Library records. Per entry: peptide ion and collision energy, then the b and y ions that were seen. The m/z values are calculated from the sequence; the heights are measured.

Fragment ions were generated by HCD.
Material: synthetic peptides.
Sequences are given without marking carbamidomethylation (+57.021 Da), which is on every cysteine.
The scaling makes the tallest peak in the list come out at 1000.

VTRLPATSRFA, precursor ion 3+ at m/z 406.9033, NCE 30
(179.116 20) b3(2+)
(201.123 20) b2
(235.658 60) b4(2+)
(237.123 20) y2
(284.184 140) b5(2+)
(291.156 20) y5(2+)
(319.703 20) b6(2+)
(357.224 160) b3
(375.201 20) y7(2+)
(393.224 40) y3
(470.309 310) b4
(480.257 260) y4
(491.793 10) b9(2+)
(509.793 130) y9(2+)
(560.317 1000) y10(2+)
(581.304 500) y5
(638.398 100) b6
(652.341 160) y6
(749.394 70) y7
(862.478 30) y8

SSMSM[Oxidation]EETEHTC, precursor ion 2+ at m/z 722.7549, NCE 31
(179.048 310) y1
(280.096 490) y2
(306.112 250) b3
(417.155 690) y3
(546.198 280) y4
(647.245 450) y5
(776.288 430) y6
(905.331 600) y7
(1052.366 500) y8
(1139.398 1000) y9

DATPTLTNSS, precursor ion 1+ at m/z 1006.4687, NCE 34
(187.071 280) b2
(193.082 80) y2
(288.119 930) b3
(307.125 240) y3
(385.172 110) b4
(408.173 260) y4
(486.219 360) b5
(521.257 210) y5
(599.304 260) b6
(622.304 40) y6
(700.351 130) b7
(719.357 1000) y7
(814.394 20) b8
(820.405 90) y8
(901.426 20) b9

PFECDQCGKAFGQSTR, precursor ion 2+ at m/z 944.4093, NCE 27
(245.128 160) b2
(363.199 250) y3
(374.171 250) b3
(534.202 170) b4
(548.279 640) y5
(649.229 860) b5
(695.347 790) y6
(757.827 790) y13(2+)
(766.384 920) y7
(822.349 1000) y14(2+)
(894.479 140) y8
(895.883 960) y15(2+)
(951.501 820) y9
(1111.531 640) y10
(1122.434 370) b9
(1193.471 160) b10
(1239.590 940) y11
(1340.540 220) b11
(1354.617 390) y12
(1514.647 210) y13

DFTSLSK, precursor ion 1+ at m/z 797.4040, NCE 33
(147.113 280) y1
(234.145 1000) y2
(263.103 920) b2
(347.229 507) y3
(364.150 493) b3
(434.261 667) y4
(451.182 267) b4
(535.309 400) y5
(564.266 107) b5
(651.298 107) b6
(682.377 227) y6

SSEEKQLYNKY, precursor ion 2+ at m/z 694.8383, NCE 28
(175.071 341) b2
(182.081 182) y1
(304.114 250) b3
(310.176 864) y2
(424.219 591) y3
(433.157 500) b4
(478.764 91) y7(2+)
(543.285 273) y8(2+)
(561.251 182) b5
(587.282 568) y4
(604.301 364) b10(2+)
(607.806 318) y9(2+)
(651.322 364) y10(2+)
(689.310 455) b6
(700.366 386) y5
(802.394 1000) b7
(828.425 386) y6
(956.520 455) y7
(965.457 1000) b8
(1079.500 864) b9
(1085.563 318) y8
(1207.595 114) b10
(1214.605 159) y9

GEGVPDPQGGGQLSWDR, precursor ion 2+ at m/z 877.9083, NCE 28
(175.119 40) y1
(187.071 50) b2
(244.093 200) b3
(290.146 20) y2
(343.161 210) b4
(440.214 10) b5
(476.225 30) y3
(555.241 30) b6
(563.257 60) y4
(600.791 520) y11(2+)
(658.305 30) y12(2+)
(676.341 30) y5
(706.831 1000) y13(2+)
(756.365 40) y14(2+)
(780.352 20) b8
(784.876 20) y15(2+)
(861.421 20) y7
(918.443 40) y8
(975.464 140) y9
(1103.523 20) y10
(1200.576 340) y11
(1315.603 30) y12
(1412.655 360) y13

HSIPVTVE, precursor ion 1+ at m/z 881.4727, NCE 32
(225.098 960) b2
(247.129 30) y2
(338.182 1000) b3
(348.177 170) y3
(435.235 40) b4
(447.245 20) y4
(534.303 220) b5
(544.298 920) y5
(635.351 50) b6
(657.382 140) y6
(734.420 80) b7

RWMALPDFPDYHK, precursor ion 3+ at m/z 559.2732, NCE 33
(147.113 70) y1
(237.618 10) b3(2+)
(273.136 50) b4(2+)
(284.172 180) y2
(330.161 180) y5(2+)
(403.695 80) y6(2+)
(447.235 230) y3
(474.228 170) b3
(509.735 260) y8(2+)
(545.265 1000) b4
(562.262 100) y4
(658.349 910) b5
(659.315 720) y5
(806.383 270) y6
(870.429 580) b7
(921.410 160) y7
(1017.497 40) b8
(1018.463 240) y8

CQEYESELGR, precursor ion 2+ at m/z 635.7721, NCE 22
(175.119 40) y1
(232.140 230) y2
(289.096 790) b2
(345.224 190) y3
(418.139 570) b3
(427.206 20) y7(2+)
(474.267 110) y4
(555.757 60) y9(2+)
(561.299 490) y5
(581.202 160) b4
(690.342 500) y6
(710.245 110) b5
(797.277 20) b6
(853.405 720) y7
(926.320 40) b7
(982.448 1000) y8
(1039.404 40) b8
(1110.506 30) y9

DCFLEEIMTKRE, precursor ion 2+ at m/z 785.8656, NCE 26
(148.060 210) y1
(276.065 770) b2
(304.162 220) y2
(423.133 800) b3
(432.257 110) y3
(518.261 70) y8(2+)
(533.304 450) y4
(536.217 290) b4
(574.803 170) y9(2+)
(648.337 650) y10(2+)
(664.345 760) y5
(665.260 220) b5
(712.339 460) b11(2+)
(728.352 850) y11(2+)
(794.303 320) b6
(906.471 880) y7
(1035.514 1000) y8
(1148.598 630) y9
(1295.666 310) y10

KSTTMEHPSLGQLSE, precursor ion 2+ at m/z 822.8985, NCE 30
(148.060 120) y1
(216.134 70) b2
(235.092 300) y2
(317.182 20) b3
(348.177 110) y3
(408.189 30) b7(2+)
(418.230 30) b4
(476.235 30) y4
(500.232 90) b9(2+)
(533.257 40) y5
(549.270 40) b5
(556.774 80) b10(2+)
(585.285 210) b11(2+)
(646.341 40) y6
(649.314 1000) b12(2+)
(678.313 140) b6
(705.856 560) b13(2+)
(733.373 50) y7
(749.372 280) b14(2+)
(815.372 760) b7
(830.425 510) y8
(912.424 30) b8
(967.484 100) y9
(999.456 60) b9
(1096.527 40) y10
(1112.541 150) b10
(1169.562 130) b11
(1297.620 140) b12
(1328.615 30) y12
(1410.705 40) b13
(1516.695 40) y14